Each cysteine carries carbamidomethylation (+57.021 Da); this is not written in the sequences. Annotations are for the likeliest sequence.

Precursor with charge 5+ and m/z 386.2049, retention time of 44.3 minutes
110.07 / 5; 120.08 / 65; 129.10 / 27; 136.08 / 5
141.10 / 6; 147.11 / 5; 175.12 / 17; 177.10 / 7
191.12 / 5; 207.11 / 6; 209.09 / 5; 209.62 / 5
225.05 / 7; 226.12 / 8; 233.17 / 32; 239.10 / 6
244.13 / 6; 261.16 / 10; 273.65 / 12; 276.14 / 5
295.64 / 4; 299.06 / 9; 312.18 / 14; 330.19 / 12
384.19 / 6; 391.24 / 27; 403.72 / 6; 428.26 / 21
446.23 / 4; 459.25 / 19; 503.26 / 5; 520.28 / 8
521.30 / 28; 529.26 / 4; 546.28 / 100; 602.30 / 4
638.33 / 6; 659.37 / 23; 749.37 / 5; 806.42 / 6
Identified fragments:
- 546.28: y4
- 120.08: immonium F
- 233.17: internal FI-28
- 659.37: y5
- 459.25: y3
- 175.12: y1
- 312.18: y2
- 330.19: y5^2
- 273.65: y4^2
- 261.16: internal FI
- 226.12: b2-18
- 403.72: y6^2
- 244.13: b2
- 110.07: immonium H
- 276.14: internal GFA
- 446.23: b4
- 529.26: y4-17
Best match: DKTTGQSKGFAFISFHR (0.99)
Modified residues: none | Formula: C87H131N25O25 | Intensity explained: 62% | Bonds covered: 8 of 16 | From protein: Eukaryotic translation initiation factor 3 subunit G (EIF3G, O75821) | Organism: Homo sapiens | Measured neutral mass: 1925.988 Da | Stretches of unproven order: D1-K2, G5-A11

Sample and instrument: The sample was sourced from Homo sapiens. Digestion protease: trypsin. MS2 fragmentation method: HCD.